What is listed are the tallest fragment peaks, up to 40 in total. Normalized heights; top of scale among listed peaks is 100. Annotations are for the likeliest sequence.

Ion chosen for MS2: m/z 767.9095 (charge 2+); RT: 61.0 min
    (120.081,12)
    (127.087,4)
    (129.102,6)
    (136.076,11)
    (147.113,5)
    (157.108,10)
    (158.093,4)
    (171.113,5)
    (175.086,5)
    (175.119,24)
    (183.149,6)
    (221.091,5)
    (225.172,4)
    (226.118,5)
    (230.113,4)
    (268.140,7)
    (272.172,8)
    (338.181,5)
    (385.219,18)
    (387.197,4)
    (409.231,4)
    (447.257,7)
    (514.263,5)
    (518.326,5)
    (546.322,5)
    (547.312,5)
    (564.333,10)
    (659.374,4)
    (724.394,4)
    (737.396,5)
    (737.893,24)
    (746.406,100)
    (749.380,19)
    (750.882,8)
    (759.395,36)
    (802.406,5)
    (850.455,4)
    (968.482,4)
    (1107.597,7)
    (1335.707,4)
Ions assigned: 120.081 -> immonium F; 157.108 -> y1-H2O; 158.093 -> y1-NH3; 175.119 -> y1; 385.219 -> b3; 387.197 -> y3-NH3; 514.263 -> b4; 759.395 -> precursor-NH3^2; 850.455 -> y6
Match: RIDEK[+43.0058]WFLTQR
P(correct): 0.40
Close rivals: other - 0.60
Precursor neutral mass: 1533.804 Da

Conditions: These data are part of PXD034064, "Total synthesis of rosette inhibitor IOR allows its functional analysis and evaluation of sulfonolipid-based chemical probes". Proteolytic enzyme: trypsin.